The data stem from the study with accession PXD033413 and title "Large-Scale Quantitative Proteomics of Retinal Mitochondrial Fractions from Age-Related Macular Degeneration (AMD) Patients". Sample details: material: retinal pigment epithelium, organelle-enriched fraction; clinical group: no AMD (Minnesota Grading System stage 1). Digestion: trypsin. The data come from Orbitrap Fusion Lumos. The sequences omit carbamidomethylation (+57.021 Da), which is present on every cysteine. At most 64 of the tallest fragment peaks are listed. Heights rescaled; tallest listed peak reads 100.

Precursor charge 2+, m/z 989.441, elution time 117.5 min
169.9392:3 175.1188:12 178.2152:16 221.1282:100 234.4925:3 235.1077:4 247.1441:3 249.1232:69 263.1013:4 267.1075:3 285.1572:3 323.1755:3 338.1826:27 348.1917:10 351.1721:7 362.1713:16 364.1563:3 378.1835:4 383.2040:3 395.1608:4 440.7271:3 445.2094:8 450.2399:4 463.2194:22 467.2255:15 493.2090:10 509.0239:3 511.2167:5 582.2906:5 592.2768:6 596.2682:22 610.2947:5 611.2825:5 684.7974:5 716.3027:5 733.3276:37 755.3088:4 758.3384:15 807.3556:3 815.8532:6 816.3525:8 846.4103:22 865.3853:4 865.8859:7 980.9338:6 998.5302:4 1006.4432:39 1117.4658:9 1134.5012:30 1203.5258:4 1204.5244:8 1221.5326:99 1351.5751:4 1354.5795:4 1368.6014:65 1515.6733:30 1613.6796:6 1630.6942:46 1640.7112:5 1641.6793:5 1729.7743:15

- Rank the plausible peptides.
  TFVDFFSQCLHEEYR, firm

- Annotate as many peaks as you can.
  - 221.1282: a2
- 1221.5326: y9
- 249.1232: b2
- 1368.6014: y10
- 1630.6942: y12
- 1006.4432: y7
- 733.3276: y5
- 1134.5012: y8
- 1515.6733: y11
- 338.1826: y2
- 463.2194: b4
- 846.4103: y6
- 596.2682: y4
- 362.1713: internal FVD
- 758.3384: y11++
- 467.2255: y3
- 1729.7743: y13
- 175.1188: y1
- 348.1917: b3
- 1117.4658: y8-NH3
- 816.3525: y12++ isotope
- 445.2094: b4-H2O
- 865.8859: y13++ isotope
- 815.8532: y12++
- 1613.6796: y12-NH3
- 592.2768: b5-H2O
- 980.9338: precursor-NH3++
- 1640.7112: b13
- 716.3027: y5-NH3
- 235.1077: internal FS
- 1203.5258: y9-H2O
- 263.1013: internal DF
- 865.3853: y13++
- 1351.5751: y10-NH3
- 267.1075: internal HE
- 247.1441: internal FV